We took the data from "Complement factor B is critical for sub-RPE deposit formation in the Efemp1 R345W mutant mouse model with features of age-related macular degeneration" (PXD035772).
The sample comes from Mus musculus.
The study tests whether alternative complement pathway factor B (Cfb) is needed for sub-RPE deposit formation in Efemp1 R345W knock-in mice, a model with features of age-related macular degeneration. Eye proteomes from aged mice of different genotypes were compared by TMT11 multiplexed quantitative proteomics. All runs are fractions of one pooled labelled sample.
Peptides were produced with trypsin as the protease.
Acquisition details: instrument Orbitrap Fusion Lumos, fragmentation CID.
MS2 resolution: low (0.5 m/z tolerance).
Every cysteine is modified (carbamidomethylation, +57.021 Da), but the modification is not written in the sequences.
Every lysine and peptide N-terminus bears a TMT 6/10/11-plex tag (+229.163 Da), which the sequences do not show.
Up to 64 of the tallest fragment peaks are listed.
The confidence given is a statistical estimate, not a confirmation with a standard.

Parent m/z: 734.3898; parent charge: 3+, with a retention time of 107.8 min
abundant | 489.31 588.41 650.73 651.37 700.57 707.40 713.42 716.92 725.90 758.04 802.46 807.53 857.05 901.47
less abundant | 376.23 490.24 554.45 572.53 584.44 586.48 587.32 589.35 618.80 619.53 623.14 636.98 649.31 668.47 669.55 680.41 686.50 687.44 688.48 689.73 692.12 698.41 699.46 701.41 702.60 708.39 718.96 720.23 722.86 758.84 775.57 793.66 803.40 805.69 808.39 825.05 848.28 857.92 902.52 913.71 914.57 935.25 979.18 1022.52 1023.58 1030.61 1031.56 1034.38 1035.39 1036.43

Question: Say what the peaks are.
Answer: 376.23 y1 +K, 489.31 y2 +I, 588.41 y3 +V, 687.44 y4 +V, 802.46 y5 +D, 901.47 y6 +V, 1030.61 y7 +E, 584.44 y8 2+ +H, 707.40 y10 2+ +M[+15.9949]V, 935.25 b6, 1034.38 b7 +V, 586.48 b8 2+ +H, 650.73 b9 2+ +E, 700.57 b10 2+ +V, 758.04 b11 2+ +D, 807.53 b12 2+ +V, 857.05 b13 2+ +V, 490.24 y2 13C, 589.35 y3 13C, 803.40 y5 13C, 1035.39 b7 13C

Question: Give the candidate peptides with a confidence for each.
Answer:
1) EEGNEM[+15.9949]VHEVDVVIK (prob. 0.99)